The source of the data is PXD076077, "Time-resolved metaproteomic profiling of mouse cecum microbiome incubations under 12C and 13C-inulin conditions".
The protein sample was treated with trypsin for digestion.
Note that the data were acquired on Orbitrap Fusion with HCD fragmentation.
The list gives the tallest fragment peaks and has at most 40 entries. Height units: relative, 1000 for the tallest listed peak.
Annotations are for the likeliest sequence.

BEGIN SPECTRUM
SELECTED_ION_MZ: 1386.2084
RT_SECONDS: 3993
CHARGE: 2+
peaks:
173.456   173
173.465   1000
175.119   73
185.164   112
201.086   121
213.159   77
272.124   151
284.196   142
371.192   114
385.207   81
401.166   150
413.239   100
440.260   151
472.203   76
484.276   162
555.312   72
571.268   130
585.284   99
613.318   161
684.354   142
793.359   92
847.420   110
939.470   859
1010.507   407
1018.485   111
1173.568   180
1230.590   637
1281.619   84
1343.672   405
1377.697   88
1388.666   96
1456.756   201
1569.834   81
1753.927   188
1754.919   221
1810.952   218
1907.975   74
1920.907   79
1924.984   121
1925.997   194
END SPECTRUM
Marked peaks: 440.260 (y4), 939.470 (y8), 1010.507 (y9 +A), 1173.568 (y10 +Y), 1230.590 (y11 +G), 1343.672 (y12 +I), 1456.756 (y13 +I), 1569.834 (y14 +L), 1753.927 (y16 +PS), 1810.952 (y17 +G), 1924.984 (y18 +N), 213.159 (b2 +VI), 284.196 (b3 +A), 413.239 (b4 +E), 484.276 (b5 +A), 613.318 (b6 +E), 684.354 (b7 +A), 847.420 (b8 +Y), 1018.485 (b10 +NG), 1907.975 (y18-NH3), 185.164 (a2), 1377.697 (prec-NH3++), 201.086 (internal AE), 272.124 (internal AEA), 385.207 (internal IAEA), 401.166 (internal AEAE), 1754.919 (y16 iso1), 1925.997 (y18 iso1)
Interpretation: VIAEAEAYNGPSLIIGYAPC(+57.02)ELHGVK
Certainty: 0.99
Elemental formula: C125H195N31O38S; Monoisotopic mass: 2770.4000 Da; Explained intensity: 73%; Order not fixed by the main ion series: V1-I2, P11-S12, P19-L22, H23-K26